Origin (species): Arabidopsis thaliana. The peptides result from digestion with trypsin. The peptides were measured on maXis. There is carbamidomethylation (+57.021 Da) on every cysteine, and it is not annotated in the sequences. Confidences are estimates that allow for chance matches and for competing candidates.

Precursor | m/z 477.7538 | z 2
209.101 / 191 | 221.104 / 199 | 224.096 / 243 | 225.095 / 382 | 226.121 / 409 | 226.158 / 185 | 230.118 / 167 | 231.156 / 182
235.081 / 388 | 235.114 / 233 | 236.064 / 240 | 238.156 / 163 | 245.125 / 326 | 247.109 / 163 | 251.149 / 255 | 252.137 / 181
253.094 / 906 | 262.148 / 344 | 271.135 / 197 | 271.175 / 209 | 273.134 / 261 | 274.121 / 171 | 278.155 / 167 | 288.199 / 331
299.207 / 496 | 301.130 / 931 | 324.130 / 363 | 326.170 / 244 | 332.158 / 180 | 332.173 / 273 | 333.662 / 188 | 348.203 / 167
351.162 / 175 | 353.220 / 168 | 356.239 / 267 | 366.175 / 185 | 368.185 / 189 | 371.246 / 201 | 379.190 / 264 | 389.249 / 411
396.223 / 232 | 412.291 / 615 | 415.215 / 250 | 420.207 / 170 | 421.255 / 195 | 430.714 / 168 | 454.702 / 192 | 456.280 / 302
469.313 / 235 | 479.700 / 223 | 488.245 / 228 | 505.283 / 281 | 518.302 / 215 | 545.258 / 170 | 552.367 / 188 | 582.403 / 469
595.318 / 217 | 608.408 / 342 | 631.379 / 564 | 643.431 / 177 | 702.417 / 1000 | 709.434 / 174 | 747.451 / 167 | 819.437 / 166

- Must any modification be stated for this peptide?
  No, none to report.

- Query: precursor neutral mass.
  It comes to 953.493 Da, via (m/z − 1.00728) × 2.

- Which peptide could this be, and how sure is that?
  DHALETIR
Assignment confidence: 0.98

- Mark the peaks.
  288.199 [y2], 389.249 [y3], 518.302 [y4], 631.379 [y5], 702.417 [y6], 253.094 [b2], 324.130 [b3], 271.175 [y2-NH3], 371.246 [y3-H2O], 235.081 [b2-H2O], 225.095 [a2]

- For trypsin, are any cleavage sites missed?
  None were missed.